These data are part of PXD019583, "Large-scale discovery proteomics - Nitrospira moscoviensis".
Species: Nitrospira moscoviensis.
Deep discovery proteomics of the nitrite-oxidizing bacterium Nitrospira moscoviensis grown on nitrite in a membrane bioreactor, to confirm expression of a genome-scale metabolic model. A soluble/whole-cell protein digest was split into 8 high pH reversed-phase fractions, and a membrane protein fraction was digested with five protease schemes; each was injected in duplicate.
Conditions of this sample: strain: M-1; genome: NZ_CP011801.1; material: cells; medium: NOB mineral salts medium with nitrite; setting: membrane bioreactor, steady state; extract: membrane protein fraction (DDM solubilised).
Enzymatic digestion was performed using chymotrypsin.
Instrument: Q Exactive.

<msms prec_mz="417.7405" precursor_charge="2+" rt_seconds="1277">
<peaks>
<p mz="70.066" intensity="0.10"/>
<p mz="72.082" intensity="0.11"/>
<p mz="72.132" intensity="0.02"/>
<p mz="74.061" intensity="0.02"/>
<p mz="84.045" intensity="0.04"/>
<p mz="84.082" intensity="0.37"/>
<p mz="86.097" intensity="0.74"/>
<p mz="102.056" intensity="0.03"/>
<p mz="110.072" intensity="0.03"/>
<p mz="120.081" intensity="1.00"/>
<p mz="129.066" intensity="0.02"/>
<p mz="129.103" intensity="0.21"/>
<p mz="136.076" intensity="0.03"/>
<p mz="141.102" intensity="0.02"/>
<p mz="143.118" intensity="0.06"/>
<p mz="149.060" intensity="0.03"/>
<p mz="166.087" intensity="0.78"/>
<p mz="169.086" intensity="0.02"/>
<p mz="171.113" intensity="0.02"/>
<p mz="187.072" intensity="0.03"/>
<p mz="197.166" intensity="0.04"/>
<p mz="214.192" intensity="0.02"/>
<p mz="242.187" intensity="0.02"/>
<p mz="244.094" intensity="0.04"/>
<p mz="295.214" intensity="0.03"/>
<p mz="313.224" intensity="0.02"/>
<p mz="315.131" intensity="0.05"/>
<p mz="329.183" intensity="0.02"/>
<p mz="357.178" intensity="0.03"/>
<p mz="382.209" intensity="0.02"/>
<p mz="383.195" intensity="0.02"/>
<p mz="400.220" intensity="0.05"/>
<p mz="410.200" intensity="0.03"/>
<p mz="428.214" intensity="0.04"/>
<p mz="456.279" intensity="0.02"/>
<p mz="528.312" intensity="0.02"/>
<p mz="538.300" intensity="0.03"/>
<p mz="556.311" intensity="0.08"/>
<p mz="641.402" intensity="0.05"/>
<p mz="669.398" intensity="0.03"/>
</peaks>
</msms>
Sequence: KLAGEGLF, 95%
Mods: none
Explained intensity: 81%
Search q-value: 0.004
Measured neutral mass: 833.466 Da
Termini: one end was not made by the enzyme
What each peak is: 84.045 is imm(E-H2O) | 84.082 is imm(K-NH3) | 86.097 is imm(L/I) | 102.056 is imm(E) | 120.081 is imm(F) | 129.066 is int. AG | 143.118 is int. GL-CO | 166.087 is y1 | 171.113 is int. GL | 187.072 is int. GE | 214.192 is a2 | 242.187 is b2 | 244.094 is int. GEG | 295.214 is b3-H2O | 313.224 is b3 | 315.131 is int. AGEG | 357.178 is int. GEGL | 528.312 is a6 | 538.300 is b6-H2O | 556.311 is b6 | 641.402 is a7 | 669.398 is b7